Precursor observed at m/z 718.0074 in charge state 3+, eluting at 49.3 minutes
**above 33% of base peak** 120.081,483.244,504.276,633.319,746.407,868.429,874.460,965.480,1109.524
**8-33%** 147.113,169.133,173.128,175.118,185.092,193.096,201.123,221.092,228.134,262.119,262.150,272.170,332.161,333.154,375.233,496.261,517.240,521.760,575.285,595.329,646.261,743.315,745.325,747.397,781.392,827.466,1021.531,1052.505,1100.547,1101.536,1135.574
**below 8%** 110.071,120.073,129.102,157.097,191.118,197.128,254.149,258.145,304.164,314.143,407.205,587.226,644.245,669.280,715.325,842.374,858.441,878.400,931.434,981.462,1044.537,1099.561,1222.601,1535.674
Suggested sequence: (ac)-AAFNAQNNGSNFQLEEISR
Estimated confidence: 0.99
Precursor mass error: +1.0 ppm
Share of listed intensity explained: 47%
Backbone bonds with an ion: 13 of 18
Annotation: 120.081 = imm(F), 157.097 = a(2), 173.128 = int(IS-CO), 175.118 = y(1), 185.092 = b(2), 201.123 = int(IS), 262.119 = int(FN), 262.150 = y(2), 304.164 = a(3), 314.143 = int(NAQ), 332.161 = b(3), 333.154 = int(AFN), 375.233 = y(3), 504.276 = y(4), 517.240 = b(5), 633.319 = y(5), 746.407 = y(6), 874.460 = y(7), 1021.531 = y(8), 1135.574 = y(9), 1222.601 = y(10)

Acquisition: The biological material was derived from Homo sapiens. The experiment used HCD for fragmentation.